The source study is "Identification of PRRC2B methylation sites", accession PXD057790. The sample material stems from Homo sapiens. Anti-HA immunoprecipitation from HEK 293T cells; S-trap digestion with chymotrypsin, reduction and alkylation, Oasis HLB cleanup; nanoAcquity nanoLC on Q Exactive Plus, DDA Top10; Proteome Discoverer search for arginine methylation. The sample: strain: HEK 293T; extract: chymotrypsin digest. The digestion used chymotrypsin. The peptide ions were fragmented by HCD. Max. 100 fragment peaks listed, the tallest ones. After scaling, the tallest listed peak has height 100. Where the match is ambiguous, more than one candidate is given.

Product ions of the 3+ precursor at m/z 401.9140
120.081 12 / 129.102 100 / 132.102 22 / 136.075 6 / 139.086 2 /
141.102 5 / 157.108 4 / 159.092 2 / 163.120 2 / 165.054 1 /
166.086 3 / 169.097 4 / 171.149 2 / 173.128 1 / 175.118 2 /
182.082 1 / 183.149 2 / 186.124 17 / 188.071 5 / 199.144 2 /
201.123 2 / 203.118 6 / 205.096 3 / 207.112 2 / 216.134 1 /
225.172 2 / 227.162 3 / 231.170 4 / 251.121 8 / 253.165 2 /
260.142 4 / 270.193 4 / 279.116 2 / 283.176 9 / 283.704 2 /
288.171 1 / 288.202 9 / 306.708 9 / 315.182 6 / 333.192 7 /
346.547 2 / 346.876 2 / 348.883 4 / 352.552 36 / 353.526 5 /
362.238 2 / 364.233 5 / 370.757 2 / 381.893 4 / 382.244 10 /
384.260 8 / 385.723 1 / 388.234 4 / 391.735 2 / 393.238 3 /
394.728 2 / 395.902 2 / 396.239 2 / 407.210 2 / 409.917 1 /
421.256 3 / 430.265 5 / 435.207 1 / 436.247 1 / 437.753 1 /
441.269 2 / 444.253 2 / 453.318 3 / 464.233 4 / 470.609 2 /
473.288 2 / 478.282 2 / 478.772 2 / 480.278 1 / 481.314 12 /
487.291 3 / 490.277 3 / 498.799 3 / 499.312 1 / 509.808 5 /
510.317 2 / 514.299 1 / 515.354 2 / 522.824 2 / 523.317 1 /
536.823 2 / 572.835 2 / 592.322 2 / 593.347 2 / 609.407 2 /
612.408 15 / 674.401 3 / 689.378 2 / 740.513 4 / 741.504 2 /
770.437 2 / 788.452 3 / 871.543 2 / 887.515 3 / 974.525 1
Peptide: GKFMKPGKVVL
How sure: very high
Mass error: -0.6 ppm
Intensity explained: 35%
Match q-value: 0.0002
Source protein: Large ribosomal subunit protein eL27 (RPL27, P61353)
Protein's organism: Homo sapiens
Observed mass: 1202.720 Da
Order not shown by the fragments: G1-K2, G7-K8
Fragment annotation:
120.081 → immonium F
132.102 → y1+
169.097 → b2-NH3+
186.124 → b2+
231.170 → y2+
283.176 → internal KPG
306.708 → y6++
315.182 → b3-H2O+
333.192 → b3+
362.238 → y7-NH3++
370.757 → y7++
382.244 → internal PGKV
384.260 → internal GKVV
396.239 → prec-NH3+++
407.210 → internal KFM
437.753 → b8++
464.233 → b4+
478.282 → b9-H2O++
478.772 → b9-NH3++
481.314 → internal PGKVV
487.291 → b9++
509.808 → y9++
515.354 → y5+
536.823 → b10++
592.322 → b5+
612.408 → y6+
689.378 → b6+
740.513 → y7+
871.543 → y8+